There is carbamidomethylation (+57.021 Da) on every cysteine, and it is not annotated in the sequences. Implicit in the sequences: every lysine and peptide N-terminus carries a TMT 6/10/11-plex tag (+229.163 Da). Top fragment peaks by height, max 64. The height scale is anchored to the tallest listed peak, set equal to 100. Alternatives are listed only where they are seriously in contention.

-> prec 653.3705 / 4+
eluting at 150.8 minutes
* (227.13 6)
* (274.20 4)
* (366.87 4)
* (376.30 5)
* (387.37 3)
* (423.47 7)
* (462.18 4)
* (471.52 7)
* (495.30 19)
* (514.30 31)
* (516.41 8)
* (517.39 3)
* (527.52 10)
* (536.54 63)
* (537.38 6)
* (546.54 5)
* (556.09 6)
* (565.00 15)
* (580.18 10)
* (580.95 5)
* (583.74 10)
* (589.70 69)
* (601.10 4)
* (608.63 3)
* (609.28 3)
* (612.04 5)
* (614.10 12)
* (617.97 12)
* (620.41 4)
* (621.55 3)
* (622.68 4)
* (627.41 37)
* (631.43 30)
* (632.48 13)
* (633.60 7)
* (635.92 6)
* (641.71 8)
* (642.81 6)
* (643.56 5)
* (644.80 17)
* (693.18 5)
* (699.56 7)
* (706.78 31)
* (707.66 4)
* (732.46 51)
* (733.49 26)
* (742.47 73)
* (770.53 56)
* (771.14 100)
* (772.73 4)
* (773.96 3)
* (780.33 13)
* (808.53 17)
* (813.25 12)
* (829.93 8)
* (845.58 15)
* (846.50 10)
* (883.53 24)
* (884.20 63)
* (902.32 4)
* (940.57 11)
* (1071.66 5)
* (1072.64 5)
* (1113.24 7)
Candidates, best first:
* HIQLLVHGVGQAGPEITDELVR: almost certain
Calculated mass: 2609.4492 Da
Precursor error: +1.4 ppm
Bonds covered: 13 of 21
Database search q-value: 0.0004
Organism: Homo sapiens
Identified fragments: 274.20 is y2; 387.37 is y3; 516.41 is y4; 631.43 is y5; 732.46 is y6; 366.87 is y6^2; 845.58 is y7; 423.47 is y7^2; 1071.66 is y9; 771.14 is y15^2; 608.63 is b3; 614.10 is b9^2; 706.78 is b11^2; 495.30 is b12^3; 770.53 is b13^2; 514.30 is b13^3; 883.53 is b15^2; 589.70 is b15^3; 627.41 is b16^3; 813.25 is b21^3; 517.39 is y4 13C; 632.48 is y5 13C; 733.49 is y6 13C; 846.50 is y7 13C

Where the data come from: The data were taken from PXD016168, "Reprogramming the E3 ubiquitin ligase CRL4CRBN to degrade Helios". The sample was prepared from Homo sapiens. Experimental condition: run type: fraction series; strain: Jurkat; material: cells; health: T-cell acute lymphoblastic leukemia cell line; time: 4 hours; tmt channels: vehicle (DMSO) x3, ALV1 1 µM, ALV2 1 µM; fraction: 19. Protease used: trypsin. The fragmentation method was CID, and the measurements were made on Orbitrap Fusion Lumos. The fragment scans are low resolution (about ±0.5 m/z).